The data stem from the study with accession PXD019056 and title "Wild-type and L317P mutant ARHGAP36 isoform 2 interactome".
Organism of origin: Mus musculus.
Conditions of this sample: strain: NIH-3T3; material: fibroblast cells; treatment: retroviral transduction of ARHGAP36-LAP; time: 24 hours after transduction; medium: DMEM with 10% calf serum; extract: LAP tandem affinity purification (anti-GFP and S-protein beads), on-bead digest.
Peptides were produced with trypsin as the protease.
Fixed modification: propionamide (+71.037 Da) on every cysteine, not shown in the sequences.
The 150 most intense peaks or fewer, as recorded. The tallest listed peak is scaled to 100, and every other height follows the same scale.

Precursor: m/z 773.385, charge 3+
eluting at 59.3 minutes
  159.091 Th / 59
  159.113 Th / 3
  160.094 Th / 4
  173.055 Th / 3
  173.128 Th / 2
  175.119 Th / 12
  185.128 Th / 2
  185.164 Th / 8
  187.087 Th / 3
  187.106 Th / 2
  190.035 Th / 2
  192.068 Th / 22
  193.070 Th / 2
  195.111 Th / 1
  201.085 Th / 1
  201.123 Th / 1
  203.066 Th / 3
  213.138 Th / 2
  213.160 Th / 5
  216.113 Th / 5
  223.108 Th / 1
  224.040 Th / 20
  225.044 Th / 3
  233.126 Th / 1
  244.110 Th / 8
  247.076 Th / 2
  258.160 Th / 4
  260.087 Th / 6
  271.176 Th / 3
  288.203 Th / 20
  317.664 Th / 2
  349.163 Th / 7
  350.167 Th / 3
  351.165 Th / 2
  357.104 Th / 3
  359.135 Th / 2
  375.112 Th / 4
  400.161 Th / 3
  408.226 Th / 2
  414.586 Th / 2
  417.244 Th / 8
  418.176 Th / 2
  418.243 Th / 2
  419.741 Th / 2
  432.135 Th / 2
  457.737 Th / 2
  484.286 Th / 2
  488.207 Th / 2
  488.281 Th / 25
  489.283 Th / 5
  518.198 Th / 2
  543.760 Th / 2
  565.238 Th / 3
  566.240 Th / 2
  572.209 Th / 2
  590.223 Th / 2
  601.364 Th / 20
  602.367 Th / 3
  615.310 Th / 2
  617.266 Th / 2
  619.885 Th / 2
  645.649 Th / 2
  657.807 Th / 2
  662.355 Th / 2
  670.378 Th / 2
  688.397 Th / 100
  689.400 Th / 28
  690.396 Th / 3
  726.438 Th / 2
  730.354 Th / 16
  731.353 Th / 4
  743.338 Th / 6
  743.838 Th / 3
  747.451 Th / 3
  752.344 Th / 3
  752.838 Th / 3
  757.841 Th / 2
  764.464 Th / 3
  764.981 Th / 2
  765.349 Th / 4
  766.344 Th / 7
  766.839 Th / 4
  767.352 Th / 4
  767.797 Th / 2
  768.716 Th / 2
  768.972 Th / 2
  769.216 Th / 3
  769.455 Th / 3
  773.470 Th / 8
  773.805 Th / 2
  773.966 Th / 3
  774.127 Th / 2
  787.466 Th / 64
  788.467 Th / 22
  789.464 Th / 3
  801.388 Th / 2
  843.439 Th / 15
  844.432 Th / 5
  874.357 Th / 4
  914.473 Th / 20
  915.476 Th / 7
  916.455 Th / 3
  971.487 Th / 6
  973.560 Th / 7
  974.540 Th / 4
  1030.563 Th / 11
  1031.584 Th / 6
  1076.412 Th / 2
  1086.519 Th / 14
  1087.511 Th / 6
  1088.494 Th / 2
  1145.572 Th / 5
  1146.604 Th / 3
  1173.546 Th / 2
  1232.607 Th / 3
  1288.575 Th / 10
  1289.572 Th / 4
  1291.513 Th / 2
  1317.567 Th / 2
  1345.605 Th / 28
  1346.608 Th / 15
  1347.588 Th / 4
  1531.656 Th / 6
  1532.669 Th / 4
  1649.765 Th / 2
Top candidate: IVDRMDLAGDSDGWVSLAELR - 99%
Modifications: none
Calculated monoisotopic mass: 2317.1372 Da
Backbone bonds with an ion: 17 of 20
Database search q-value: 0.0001
From protein: Reticulocalbin-3 (Rcn3, Q8BH97)
Protein positions: 83-103
Protein's organism: Mus musculus
Labelled peaks: 175.119 y1, 288.203 y2, 417.244 y3, 488.281 y4, 601.364 y5, 688.397 y6, 787.466 y7, 1030.563 y9, 1232.607 y11, 213.160 b2, 484.286 b4, 730.354 b6, 843.439 b7, 914.473 b8, 457.737 b8++, 971.487 b9, 1086.519 b10, 543.760 b10++, 1173.546 b11, 1288.575 b12, 1345.605 b13, 766.344 b14++, 271.176 y2-NH3, 670.378 y6-H2O, 769.455 y7-H2O, 757.841 b14-NH3++, 185.164 a2, 159.113 internal VS-CO, 173.055 internal GD, 173.128 internal SL-CO, 185.128 internal LA, 187.106 internal VS, 201.085 internal AE, 201.123 internal SL, 203.066 internal DS, 216.113 internal GW-CO, 244.110 internal GW, 247.076 internal MD, 260.087 internal GDS, 359.135 internal DGW, 375.112 internal GDSD, 518.198 internal DRMD, 159.091 imm(W), 160.094 imm(W) isotope, 489.283 y4 isotope, 602.367 y5 isotope, 689.400 y6 isotope, 731.353 b6 isotope, 766.839 b14++ isotope, 788.467 y7 isotope, 789.464 y7 2nd isotope, 915.476 b8 isotope, 1289.572 b12 isotope, 1346.608 b13 isotope